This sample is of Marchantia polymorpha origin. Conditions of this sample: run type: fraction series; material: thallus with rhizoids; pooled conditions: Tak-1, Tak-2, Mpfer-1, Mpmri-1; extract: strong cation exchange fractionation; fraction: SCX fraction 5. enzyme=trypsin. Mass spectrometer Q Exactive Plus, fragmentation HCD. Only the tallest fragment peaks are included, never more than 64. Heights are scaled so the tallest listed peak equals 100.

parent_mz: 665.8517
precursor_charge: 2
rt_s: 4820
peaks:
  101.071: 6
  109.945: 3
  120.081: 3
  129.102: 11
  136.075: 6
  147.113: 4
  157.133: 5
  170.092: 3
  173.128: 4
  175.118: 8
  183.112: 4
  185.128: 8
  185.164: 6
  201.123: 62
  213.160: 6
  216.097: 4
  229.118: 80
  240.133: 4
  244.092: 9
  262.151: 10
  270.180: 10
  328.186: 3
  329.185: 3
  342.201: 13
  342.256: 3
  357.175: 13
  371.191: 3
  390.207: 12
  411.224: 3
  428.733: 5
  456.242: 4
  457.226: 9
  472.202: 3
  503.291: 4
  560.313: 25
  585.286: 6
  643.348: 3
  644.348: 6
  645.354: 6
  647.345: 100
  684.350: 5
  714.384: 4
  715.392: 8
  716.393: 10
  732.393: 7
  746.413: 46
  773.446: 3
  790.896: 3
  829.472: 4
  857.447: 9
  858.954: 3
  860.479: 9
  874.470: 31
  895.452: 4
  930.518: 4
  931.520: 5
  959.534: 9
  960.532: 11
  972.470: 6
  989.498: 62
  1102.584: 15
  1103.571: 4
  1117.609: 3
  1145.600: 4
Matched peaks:
175.118 → y1
262.151 → y2
390.207 → y3
503.291 → y4
560.313 → y5
647.345 → y6
746.413 → y7
874.470 → y8
989.498 → y9
1102.584 → y10
229.118 → b2
342.201 → b3
457.226 → b4
585.286 → b5
684.350 → b6
857.447 → y8-NH3
428.733 → y8-H2O 2+
972.470 → y9-NH3
201.123 → a2
216.097 → int. QS
244.092 → int. DQ
357.175 → int. LDQ
456.242 → int. LDQV
101.071 → immonium Q
Candidate peptides: {"DLLDQVSGLQSR": 0.99}
Modified residues: none | Elemental formula: C55H95N17O21 | Error: +0.0 ppm | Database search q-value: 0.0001 | Organism: Marchantia polymorpha | Neutral mass: 1329.689 Da | Order not shown by the fragments: D1-L2